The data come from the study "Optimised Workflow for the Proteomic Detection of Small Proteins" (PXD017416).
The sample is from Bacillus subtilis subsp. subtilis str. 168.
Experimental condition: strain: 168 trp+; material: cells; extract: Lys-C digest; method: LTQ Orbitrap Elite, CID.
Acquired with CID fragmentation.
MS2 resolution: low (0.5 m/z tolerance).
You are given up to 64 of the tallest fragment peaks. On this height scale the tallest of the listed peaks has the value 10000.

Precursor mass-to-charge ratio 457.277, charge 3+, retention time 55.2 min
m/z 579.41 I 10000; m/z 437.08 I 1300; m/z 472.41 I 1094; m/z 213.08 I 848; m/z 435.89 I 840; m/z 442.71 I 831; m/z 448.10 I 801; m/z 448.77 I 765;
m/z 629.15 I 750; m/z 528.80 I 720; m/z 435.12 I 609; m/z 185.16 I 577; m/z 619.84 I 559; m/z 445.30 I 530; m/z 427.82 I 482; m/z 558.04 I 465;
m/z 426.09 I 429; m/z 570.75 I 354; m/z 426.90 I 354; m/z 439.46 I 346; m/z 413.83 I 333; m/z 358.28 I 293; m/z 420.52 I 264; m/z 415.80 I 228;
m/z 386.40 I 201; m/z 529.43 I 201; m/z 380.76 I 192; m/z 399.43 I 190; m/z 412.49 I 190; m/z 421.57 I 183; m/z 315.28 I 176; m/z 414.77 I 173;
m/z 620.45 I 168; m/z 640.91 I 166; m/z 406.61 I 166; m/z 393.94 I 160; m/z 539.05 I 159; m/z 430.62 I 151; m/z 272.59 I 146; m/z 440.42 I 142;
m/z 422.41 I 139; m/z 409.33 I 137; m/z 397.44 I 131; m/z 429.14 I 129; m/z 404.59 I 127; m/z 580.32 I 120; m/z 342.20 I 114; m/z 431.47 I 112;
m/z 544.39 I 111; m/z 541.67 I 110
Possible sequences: {"IVTLLDK[+43.0058]PSGRK": 0.90}
Calculated monoisotopic mass: 1368.8089 Da
Share of listed intensity explained: 52%
Cleavages seen: 6 of 11
From protein: Hypoxanthine-guanine phosphoribosyltransferase (hprT, P37472)
Protein positions: 125-136
Order taken from the database: K7-K12
Explained peaks: 185.16 = a2; 213.08 = b2; 358.28 = y6++; 415.80 = y7++; 472.41 = y8++; 528.80 = y9++; 579.41 = y10++; 629.15 = y11++